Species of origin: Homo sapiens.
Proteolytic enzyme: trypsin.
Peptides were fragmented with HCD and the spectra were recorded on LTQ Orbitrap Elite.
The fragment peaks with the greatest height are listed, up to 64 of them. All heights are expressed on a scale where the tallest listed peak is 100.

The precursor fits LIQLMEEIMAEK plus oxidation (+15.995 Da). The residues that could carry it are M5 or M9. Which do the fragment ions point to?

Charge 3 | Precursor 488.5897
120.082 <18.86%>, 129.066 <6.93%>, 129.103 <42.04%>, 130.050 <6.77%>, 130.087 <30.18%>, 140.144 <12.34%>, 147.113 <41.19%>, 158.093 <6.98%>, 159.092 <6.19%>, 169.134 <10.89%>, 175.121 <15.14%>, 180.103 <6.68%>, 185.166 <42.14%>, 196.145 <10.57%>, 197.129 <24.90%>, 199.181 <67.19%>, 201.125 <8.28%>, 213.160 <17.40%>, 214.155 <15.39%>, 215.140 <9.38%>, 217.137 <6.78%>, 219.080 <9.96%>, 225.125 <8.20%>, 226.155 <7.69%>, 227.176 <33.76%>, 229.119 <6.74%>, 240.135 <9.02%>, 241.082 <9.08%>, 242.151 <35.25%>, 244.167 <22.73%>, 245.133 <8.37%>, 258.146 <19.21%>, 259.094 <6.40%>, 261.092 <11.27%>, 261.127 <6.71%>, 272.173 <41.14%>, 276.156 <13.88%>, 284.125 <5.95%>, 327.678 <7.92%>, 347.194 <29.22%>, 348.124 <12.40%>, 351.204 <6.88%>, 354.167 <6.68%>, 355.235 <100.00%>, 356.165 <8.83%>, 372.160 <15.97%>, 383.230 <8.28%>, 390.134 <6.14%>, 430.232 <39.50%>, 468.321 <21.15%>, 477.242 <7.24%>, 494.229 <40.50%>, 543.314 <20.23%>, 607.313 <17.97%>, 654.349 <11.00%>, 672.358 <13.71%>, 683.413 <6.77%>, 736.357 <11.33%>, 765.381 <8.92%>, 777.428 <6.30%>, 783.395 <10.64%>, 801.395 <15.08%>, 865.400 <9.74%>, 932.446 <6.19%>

Modification at M9 explains y4+ at 494.229, y5+ at 607.313 and y6+ at 736.357; modification at M5 does not. The modification resides on M9; written in full, LIQLMEEIM(ox)AEK.

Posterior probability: 99%
Ions assigned:
129.103 y1-H2O+
130.087 y1-NH3+
147.113 y1+
199.181 a2+
227.176 b2+
258.146 y2-H2O+
276.156 y2+
347.194 y3+
348.124 internal-M(ox)AE
355.235 b3+
390.134 internal-MEE
430.232 y4-CH4SO+
468.321 b4+
494.229 y4+
543.314 y5-CH4SO+
607.313 y5+
672.358 y6-CH4SO+
736.357 y6+
801.395 y7-CH4SO+
865.400 y7+
932.446 y8-CH4SO+